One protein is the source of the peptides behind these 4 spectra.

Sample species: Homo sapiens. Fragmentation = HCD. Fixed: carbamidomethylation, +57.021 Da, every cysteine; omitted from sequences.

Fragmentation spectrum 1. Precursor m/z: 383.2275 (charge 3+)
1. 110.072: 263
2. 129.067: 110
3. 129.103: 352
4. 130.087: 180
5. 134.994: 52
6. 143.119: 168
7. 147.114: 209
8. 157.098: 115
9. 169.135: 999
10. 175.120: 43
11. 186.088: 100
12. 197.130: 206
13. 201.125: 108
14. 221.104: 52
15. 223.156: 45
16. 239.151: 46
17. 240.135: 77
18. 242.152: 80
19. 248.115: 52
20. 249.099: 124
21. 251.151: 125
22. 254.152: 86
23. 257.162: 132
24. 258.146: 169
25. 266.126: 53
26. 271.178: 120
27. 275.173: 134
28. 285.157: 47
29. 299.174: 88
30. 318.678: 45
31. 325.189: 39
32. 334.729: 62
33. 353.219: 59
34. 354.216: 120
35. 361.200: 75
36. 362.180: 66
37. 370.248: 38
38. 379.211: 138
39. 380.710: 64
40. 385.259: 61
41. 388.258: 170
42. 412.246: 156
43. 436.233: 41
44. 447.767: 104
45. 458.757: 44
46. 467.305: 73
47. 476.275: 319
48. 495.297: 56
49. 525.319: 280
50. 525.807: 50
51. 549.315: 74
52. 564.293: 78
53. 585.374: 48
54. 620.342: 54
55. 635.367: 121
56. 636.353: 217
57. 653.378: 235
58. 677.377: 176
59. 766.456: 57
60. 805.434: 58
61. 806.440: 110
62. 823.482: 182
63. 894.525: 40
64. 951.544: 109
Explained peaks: y1 = 147.114, y2 = 275.173, y3 = 388.258, y4 = 525.319, y5 = 653.378, y6 = 766.456, y7 = 823.482, y7(2+) = 412.246, y8 = 894.525, y8(2+) = 447.767, y9 = 951.544, y9(2+) = 476.275, y10(2+) = 525.807, b2 = 197.130, b3 = 254.152, b4 = 325.189, b6 = 495.297, b8(2+) = 380.710, y1-H2O = 129.103, y1-NH3 = 130.087, y2-H2O = 257.162, y2-NH3 = 258.146, y3-H2O = 370.248, y5-NH3 = 636.353, y5-NH3(2+) = 318.678, a2 = 169.135, int(GA) = 129.067, int(VG) = 157.098, int(GAG) = 186.088, int(HL-CO) = 223.156, int(IQ) = 242.152, int(HL) = 251.151, int(QH) = 266.126, int(VGAG) = 285.157, int(GIQ) = 299.174, int(IQH) = 379.211, int(GIQH) = 436.233, immonium H = 110.072
Likeliest peptide: PVGAGIQHLQK (prob. 99%)

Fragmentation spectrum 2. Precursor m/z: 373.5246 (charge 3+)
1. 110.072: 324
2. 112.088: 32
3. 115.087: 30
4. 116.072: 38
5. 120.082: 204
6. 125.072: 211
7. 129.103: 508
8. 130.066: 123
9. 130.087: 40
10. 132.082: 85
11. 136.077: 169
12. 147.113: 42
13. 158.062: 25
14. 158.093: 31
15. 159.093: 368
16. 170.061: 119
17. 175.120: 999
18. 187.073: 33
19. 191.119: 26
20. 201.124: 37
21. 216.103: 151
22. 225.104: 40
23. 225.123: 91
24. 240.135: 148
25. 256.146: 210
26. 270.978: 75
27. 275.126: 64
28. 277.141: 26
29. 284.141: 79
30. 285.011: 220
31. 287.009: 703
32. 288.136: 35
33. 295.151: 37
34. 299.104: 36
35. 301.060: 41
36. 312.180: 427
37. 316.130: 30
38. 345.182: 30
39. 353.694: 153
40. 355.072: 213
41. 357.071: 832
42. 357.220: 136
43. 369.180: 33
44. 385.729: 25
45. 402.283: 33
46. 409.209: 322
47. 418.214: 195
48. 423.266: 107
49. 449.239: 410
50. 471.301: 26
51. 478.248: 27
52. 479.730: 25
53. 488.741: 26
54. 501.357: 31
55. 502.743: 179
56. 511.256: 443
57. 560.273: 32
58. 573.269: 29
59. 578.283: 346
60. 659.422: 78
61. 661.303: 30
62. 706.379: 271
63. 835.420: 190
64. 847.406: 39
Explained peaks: y1 = 175.120, y2 = 312.180, y3 = 449.239, y3(2+) = 225.123, y4 = 578.283, y5 = 706.379, y5(2+) = 353.694, y6 = 835.420, y6(2+) = 418.214, y7(2+) = 511.256, b2 = 284.141, y1-NH3 = 158.093, y2-NH3 = 295.151, y4-H2O = 560.273, y5-NH3(2+) = 345.182, y6-H2O(2+) = 409.209, y7-NH3(2+) = 502.743, a2 = 256.146, int(HH) = 275.126, int(WE-CO) = 288.136, int(WE) = 316.130, int(WEKE) = 573.269, immonium H = 110.072, immonium R-NH3 = 112.088, immonium W = 159.093
Likeliest peptide: PWEKEHHR (prob. 99%)

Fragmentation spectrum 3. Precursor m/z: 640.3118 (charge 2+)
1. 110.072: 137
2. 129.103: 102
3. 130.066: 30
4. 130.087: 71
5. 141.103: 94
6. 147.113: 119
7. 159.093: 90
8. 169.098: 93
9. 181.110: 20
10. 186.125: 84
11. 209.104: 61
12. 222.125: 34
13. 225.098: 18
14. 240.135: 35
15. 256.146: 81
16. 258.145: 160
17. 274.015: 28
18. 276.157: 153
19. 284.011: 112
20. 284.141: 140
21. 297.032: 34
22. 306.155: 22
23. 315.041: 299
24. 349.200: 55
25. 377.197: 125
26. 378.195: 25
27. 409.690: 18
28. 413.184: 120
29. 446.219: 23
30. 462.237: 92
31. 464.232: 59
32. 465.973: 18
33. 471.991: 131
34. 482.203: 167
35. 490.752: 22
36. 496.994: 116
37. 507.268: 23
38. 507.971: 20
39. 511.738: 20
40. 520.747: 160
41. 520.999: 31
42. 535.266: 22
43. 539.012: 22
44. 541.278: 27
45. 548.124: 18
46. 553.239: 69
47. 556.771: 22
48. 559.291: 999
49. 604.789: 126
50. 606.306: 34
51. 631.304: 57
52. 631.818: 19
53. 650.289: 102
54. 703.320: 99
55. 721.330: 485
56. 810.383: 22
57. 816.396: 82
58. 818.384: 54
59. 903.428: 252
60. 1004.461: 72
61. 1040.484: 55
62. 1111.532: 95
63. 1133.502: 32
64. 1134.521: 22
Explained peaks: y1 = 147.113, y2 = 276.157, y3 = 462.237, y4 = 559.291, y7 = 816.396, y8 = 903.428, y9 = 1040.484, y9(2+) = 520.747, y10 = 1111.532, y11(2+) = 604.789, b2 = 169.098, b3 = 240.135, b4 = 377.197, b5 = 464.232, b6 = 535.266, b7 = 606.306, b8 = 721.330, b9 = 818.384, b9(2+) = 409.690, b10 = 1004.461, b11 = 1133.502, y1-H2O = 129.103, y1-NH3 = 130.087, y2-H2O = 258.145, y4-H2O = 541.278, y9-H2O(2+) = 511.738, b3-H2O = 222.125, b5-H2O = 446.219, b8-H2O = 703.320, a2 = 141.103, a4 = 349.200, a6 = 507.268, precursor-H2O(2+) = 631.304, int(AH-CO) = 181.110, int(AH) = 209.104, int(HS) = 225.098, int(PW-CO) = 256.146, int(PW) = 284.141, int(PAH) = 306.155, int(PWE) = 413.184, immonium H = 110.072, immonium W = 159.093
Likeliest peptide: APAHSAADPWEK (prob. 99%)

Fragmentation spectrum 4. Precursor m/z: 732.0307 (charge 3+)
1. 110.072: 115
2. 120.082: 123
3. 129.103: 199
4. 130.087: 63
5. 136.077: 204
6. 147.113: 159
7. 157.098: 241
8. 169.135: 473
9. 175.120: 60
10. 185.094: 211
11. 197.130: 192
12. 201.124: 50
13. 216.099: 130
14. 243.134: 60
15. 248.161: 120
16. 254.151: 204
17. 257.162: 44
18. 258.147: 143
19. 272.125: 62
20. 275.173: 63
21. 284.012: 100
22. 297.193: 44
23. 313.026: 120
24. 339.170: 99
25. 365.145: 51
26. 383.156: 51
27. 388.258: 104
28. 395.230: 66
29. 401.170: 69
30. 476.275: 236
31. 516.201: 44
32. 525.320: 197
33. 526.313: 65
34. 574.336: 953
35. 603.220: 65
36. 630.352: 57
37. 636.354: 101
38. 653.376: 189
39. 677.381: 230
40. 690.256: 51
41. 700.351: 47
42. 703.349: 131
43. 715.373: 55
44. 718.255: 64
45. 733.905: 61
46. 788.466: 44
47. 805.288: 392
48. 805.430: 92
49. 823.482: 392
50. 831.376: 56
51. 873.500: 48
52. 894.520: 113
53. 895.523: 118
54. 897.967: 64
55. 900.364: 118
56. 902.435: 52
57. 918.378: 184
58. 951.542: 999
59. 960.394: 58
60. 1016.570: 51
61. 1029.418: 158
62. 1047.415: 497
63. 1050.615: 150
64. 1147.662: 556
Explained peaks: y1 = 147.113, y2 = 275.173, y3 = 388.258, y4 = 525.320, y5 = 653.376, y7 = 823.482, y8 = 894.520, y9 = 951.542, y9(2+) = 476.275, y10 = 1050.615, y11 = 1147.662, y11(2+) = 574.336, b2 = 185.094, b3 = 272.125, b4 = 401.170, b7 = 690.256, b8 = 805.288, b9 = 918.378, b10 = 1047.415, y1-H2O = 129.103, y1-NH3 = 130.087, y2-H2O = 257.162, y2-NH3 = 258.147, y5-NH3 = 636.354, b4-H2O = 383.156, b9-H2O = 900.364, a2 = 157.098, int(PV-CO) = 169.135, int(PV) = 197.130, int(LE) = 243.134, int(PVG) = 254.151, immonium H = 110.072, y8+i = 895.523
Likeliest peptide: SPSESDSDLEPVGAGIQHLQK (prob. 98%)

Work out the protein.
Protein PIMREG (PIMREG, Q9BSJ6).

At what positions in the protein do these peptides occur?
APAHSAADPWEK (147-158), PWEKEHHR (155-162), SPSESDSDLEPVGAGIQHLQK (195-215), PVGAGIQHLQK (205-215).

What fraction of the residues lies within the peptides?
Coverage = 37/248 residues = 15%.